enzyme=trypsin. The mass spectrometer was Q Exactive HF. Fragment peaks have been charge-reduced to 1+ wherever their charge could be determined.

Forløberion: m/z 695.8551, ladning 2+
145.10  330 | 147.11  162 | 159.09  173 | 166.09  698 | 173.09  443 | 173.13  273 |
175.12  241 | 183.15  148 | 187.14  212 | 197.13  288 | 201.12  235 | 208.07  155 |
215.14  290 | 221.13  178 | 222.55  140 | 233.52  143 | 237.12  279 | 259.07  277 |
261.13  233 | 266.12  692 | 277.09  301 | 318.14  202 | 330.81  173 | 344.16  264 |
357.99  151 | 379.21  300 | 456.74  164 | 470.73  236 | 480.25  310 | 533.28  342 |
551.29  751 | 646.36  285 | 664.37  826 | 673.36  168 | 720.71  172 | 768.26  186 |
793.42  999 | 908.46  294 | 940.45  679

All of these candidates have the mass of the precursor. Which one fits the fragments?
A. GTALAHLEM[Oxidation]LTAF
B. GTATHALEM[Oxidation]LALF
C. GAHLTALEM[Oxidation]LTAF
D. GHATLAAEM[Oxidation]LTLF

The peptide is GAHLTALEM[Oxidation]LTAF (C). Per candidate, the matched b and y ions number 7 for A, 1 for B, 10 for C and 4 for D.

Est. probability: 99%
Peak annotations: 145.10 [internal TA-CO] | 166.09 [y1] | 173.09 [internal TA] | 187.14 [internal LT-CO] | 197.13 [internal LT-H2O] | 215.14 [internal LT] | 237.12 [y2] | 259.07 [internal EM[Oxidation]-H2O] | 261.13 [internal M[Oxidation]L] | 266.12 [b3] | 277.09 [internal EM[Oxidation]] | 379.21 [b4] | 470.73 [b9^2] | 480.25 [b5] | 533.28 [b6-H2O] | 551.29 [b6] | 646.36 [b7-H2O] | 664.37 [b7] | 793.42 [b8] | 940.45 [b9]